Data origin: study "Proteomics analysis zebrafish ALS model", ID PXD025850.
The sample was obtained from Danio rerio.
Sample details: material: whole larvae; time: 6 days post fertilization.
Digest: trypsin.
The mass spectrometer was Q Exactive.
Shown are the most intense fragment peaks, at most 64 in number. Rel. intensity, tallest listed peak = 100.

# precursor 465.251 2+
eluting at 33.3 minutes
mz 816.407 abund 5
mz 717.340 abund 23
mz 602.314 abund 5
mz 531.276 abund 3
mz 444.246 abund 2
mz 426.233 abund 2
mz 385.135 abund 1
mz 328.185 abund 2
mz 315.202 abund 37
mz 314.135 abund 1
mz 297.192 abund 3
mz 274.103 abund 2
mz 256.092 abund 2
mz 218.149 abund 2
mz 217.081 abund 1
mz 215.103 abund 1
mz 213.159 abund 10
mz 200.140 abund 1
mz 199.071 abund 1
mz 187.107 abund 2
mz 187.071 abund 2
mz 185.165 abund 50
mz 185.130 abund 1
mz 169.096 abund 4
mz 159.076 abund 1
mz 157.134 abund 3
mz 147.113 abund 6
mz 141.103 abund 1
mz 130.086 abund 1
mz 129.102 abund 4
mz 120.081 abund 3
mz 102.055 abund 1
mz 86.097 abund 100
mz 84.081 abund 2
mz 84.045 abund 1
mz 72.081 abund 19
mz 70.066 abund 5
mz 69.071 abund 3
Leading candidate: IVDASEPAK (very high, 99%)
PTMs: none; Theoretical neutral mass: 928.4866 Da; Explained intensity: 96%; Bond coverage: 8 of 8; From protein: Apolipoprotein Da, duplicate 2 isoform X1 (apoda.2, A0AC58GAP7); Residues: 94-102; Precursor neutral mass: 928.487 Da; Stretches of unproven order: none
Peak labels: 70.066: immonium P, 72.081: immonium V, 84.045: immonium E-H2O, 84.081: immonium K-NH3, 86.097: immonium L/I, 102.055: immonium E, 129.102: y1-H2O, 130.086: y1-NH3, 141.103: internal PA-CO, 147.113: y1, 159.076: internal AS, 169.096: internal PA, 185.165: a2, 187.071: internal DA, 187.107: internal VD-CO, 199.071: internal SE-H2O, 200.140: y2-H2O, 213.159: b2, 215.103: internal VD, 217.081: internal SE, 218.149: y2, 256.092: internal DAS-H2O, 274.103: internal DAS, 297.192: y3-H2O, 314.135: internal SEP, 315.202: y3, 328.185: b3, 426.233: y4-H2O, 444.246: y4, 531.276: y5, 602.314: y6, 717.340: y7, 816.407: y8